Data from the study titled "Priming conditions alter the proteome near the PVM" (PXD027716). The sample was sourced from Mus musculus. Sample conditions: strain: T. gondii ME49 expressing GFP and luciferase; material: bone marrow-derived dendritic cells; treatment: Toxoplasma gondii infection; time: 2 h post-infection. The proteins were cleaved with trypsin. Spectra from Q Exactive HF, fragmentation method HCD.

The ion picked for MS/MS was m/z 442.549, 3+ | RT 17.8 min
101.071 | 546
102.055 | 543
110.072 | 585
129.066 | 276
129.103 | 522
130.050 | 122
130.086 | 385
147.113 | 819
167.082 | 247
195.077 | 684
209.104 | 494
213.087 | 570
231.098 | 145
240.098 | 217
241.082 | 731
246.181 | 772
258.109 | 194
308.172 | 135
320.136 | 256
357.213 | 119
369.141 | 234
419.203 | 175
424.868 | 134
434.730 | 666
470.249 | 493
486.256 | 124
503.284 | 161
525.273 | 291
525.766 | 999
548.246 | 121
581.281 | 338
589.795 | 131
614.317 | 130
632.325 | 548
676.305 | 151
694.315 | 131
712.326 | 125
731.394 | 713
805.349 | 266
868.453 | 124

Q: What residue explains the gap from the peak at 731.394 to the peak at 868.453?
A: The gap is 137.059, which matches histidine (H), residue mass 137.059.

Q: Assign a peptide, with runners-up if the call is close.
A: EEQAHVEQEVK
How sure: firm, 98%

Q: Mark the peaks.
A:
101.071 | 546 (imm(Q))
102.055 | 543 (a1)
110.072 | 585 (imm(H))
129.066 | 276 (?)
129.103 | 522 (y1-18)
130.050 | 122 (?)
130.086 | 385 (y1-17)
147.113 | 819 (y1)
167.082 | 247 (?)
195.077 | 684 (?)
209.104 | 494 (AH internal)
213.087 | 570 (?)
231.098 | 145 (a2)
240.098 | 217 (EQ-18 internal)
241.082 | 731 (b2-18)
246.181 | 772 (y2)
258.109 | 194 (EQ internal)
308.172 | 135 (AHV internal)
320.136 | 256 (?)
357.213 | 119 (y3-18)
369.141 | 234 (b3-18)
419.203 | 175 (?)
424.868 | 134 (?)
434.730 | 666 (y7^2+)
470.249 | 493 (y8^2+)
486.256 | 124 (y4-17)
503.284 | 161 (y4)
525.273 | 291 (y9-18^2+)
525.766 | 999 (y9-17^2+)
548.246 | 121 (?)
581.281 | 338 (?)
589.795 | 131 (y10-18^2+)
614.317 | 130 (y5-18)
632.325 | 548 (y5)
676.305 | 151 (b6-18)
694.315 | 131 (b6)
712.326 | 125 (?)
731.394 | 713 (y6)
805.349 | 266 (b7-18)
868.453 | 124 (y7)

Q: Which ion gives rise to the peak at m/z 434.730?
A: m/z 434.730 is identified as y7^2+, representing the last 7 residues (HVEQEVK), charge 2+.

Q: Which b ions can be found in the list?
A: b6.

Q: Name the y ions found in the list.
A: y1, y2, y4, y5, y6, y7 and y8.

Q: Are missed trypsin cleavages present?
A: Missed cleavages: none.